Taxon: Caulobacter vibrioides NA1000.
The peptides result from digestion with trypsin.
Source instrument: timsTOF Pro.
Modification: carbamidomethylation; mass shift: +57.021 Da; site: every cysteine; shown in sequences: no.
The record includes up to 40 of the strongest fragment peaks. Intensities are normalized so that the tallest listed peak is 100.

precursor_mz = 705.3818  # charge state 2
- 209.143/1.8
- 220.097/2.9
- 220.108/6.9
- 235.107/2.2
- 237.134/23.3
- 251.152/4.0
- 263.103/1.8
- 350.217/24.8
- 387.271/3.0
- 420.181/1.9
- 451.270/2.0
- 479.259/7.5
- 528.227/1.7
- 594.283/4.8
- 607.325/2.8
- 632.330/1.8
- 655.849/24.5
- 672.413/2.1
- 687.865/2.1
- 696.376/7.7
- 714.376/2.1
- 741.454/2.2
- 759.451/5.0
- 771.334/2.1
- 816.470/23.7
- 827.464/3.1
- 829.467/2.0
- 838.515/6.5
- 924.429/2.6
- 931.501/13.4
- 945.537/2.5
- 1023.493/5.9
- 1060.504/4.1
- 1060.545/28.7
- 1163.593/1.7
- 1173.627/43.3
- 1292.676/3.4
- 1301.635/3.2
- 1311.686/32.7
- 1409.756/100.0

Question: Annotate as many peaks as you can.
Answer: 387.27 y3+; 672.41 y5+; 759.45 y6+; 816.47 y7+; 931.50 y8+; 1060.55 y9+; 1173.63 y10+; 655.85 y11++; 237.13 b2+; 350.22 b3+; 479.26 b4+; 594.28 b5+; 924.43 b8+; 1023.49 b9+; 741.45 y6-H2O+; 1292.68 y11-H2O+; 209.14 a2+; 696.38 parent-H2O++; 1409.76 parent+; 251.15 internal HL

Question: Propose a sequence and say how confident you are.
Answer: VHLEDGSWVLVR
Assignment confidence: confident, 99%